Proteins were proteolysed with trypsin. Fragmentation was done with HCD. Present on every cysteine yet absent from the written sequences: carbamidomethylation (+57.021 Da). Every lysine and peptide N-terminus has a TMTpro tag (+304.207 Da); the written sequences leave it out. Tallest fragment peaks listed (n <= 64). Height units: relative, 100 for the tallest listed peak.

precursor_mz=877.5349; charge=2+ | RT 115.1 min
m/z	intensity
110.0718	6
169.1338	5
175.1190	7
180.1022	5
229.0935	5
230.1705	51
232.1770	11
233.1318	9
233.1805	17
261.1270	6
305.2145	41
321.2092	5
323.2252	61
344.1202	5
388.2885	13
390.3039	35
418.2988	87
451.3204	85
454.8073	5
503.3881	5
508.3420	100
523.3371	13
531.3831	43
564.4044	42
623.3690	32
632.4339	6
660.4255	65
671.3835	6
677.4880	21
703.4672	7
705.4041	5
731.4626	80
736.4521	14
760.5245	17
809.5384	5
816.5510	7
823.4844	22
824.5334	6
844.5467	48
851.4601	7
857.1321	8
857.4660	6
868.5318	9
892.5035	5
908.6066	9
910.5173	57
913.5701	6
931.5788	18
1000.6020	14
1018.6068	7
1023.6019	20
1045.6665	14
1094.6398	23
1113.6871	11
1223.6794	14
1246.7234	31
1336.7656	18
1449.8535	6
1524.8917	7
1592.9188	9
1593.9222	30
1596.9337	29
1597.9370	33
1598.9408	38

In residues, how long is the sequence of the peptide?
11 amino acid residues.

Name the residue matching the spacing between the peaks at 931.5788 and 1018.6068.
The interval measures 87.0280 and matches serine (S), residue mass 87.0320.

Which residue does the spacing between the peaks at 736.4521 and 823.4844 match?
gap=87.0323; residue=serine (S); residue mass=87.0320

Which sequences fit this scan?
LLEAISSLDGK
Chance of being right: 0.99

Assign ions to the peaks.
305.21 cleaved tag | 390.30 a1 | 418.30 b1 | 451.32 y1 | 503.39 a2 | 508.34 y2 | 531.38 b2 | 623.37 y3 | 632.43 a3 | 660.43 b3 | 703.47 a4 | 731.46 b4 | 736.45 y4 | 816.55 a5 | 823.48 y5 | 844.55 b5 | 868.53 parent-H2O 2+ | 892.50 y6-H2O | 910.52 y6 | 913.57 b6-H2O | 931.58 b6 | 1000.60 b7-H2O | 1018.61 b7 | 1023.60 y7 | 1094.64 y8 | 1113.69 b8-H2O | 1223.68 y9 | 1246.72 b9 | 1336.77 y10

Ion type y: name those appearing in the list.
y1, y2, y3, y4, y5, y6, y7, y8, y9 and y10.

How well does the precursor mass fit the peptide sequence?
From the calculated m/z, 877.5314, an error of +4.0 ppm follows.